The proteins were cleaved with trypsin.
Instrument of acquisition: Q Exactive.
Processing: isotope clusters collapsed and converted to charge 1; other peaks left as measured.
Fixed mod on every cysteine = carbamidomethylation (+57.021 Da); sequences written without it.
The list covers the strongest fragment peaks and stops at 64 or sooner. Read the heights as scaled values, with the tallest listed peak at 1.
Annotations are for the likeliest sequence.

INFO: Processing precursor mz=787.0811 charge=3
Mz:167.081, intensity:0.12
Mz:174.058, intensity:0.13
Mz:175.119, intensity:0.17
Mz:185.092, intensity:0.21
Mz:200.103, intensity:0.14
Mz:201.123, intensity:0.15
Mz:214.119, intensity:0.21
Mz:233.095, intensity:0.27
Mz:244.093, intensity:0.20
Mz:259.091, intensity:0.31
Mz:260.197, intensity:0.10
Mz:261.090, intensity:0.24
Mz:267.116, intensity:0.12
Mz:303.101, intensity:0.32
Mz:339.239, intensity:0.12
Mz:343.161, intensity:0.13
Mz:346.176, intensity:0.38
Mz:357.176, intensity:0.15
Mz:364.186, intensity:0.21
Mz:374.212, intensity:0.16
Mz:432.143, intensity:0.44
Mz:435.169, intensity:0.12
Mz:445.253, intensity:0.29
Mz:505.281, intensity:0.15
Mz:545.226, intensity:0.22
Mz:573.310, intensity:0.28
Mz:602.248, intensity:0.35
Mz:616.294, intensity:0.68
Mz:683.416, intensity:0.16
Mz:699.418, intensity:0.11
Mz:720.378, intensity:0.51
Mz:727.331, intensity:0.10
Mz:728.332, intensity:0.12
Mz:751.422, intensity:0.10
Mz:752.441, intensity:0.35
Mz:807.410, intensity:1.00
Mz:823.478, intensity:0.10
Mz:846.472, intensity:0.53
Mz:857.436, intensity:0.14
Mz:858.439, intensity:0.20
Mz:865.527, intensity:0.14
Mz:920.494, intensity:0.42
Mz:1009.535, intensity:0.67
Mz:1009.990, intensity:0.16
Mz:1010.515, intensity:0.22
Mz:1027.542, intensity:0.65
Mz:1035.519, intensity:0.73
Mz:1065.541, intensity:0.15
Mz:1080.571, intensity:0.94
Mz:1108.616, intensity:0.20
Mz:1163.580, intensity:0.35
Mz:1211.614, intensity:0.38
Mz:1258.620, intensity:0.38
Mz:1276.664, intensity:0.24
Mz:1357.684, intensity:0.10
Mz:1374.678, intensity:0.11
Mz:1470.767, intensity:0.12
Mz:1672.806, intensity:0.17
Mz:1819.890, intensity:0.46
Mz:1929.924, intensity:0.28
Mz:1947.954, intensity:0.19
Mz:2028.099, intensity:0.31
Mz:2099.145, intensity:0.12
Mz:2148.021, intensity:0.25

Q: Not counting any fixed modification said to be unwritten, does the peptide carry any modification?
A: Modifications to report: none.

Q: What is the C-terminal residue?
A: It is arginine (R).

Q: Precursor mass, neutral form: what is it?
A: 2358.221 Da, from (m/z − 1.00728) × 3.

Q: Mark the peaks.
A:
175.119  y1
233.095  a2
261.090  b2
339.239  internal-PLK
357.176  internal-LQD
374.212  y3
445.253  y4
573.310  y5
720.378  y6
751.422  b7-H2O
752.441  internal-PLKVWQ
807.410  y7
920.494  y8
1035.519  y9
1163.580  y10
1276.664  y11
2028.099  y17
2099.145  y18

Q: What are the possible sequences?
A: EMAPLKVWQLQDLSFQAAQR (confidence 99%)

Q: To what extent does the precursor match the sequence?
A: A theoretical m/z of 787.0791 puts the error at +2.6 ppm.

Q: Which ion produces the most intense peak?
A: m/z 807.410 is y7: the last 7 residues (SFQAAQR), charge 1+.

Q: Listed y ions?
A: y1, y3, y4, y5, y6, y7, y8, y9, y10, y11, y17 and y18.

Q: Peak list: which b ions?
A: b2.